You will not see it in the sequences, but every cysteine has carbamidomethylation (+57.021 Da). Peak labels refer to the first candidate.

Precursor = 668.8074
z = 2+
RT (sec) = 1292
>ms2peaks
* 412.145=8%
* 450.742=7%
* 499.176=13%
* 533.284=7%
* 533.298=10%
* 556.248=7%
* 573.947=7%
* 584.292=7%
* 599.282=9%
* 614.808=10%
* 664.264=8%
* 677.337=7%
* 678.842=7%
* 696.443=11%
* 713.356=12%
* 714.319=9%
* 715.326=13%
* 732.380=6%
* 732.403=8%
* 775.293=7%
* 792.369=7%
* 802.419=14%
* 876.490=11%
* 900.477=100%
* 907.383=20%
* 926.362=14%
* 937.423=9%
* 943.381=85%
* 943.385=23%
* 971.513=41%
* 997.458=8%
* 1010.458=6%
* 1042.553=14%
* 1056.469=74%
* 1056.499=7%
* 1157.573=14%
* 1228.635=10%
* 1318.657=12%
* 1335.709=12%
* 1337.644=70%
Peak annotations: 599.282 is b5, 714.319 is b6, 926.362 is b9-NH3, 943.385 is b9, 1056.469 is b10
Possible peptides:
1. ARNEQDGGDLVY, probability 75%

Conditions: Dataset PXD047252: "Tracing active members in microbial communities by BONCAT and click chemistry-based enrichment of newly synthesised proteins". The study's record names Saccharomyces cerevisiae and Escherichia coli str. K-12 substr. W3110. The sample: extract: newly synthesised protein eluate (amino acid-blocked streptavidin beads). The sample was digested using trypsin. Instrument: Bruker Daltonics timsTOF series.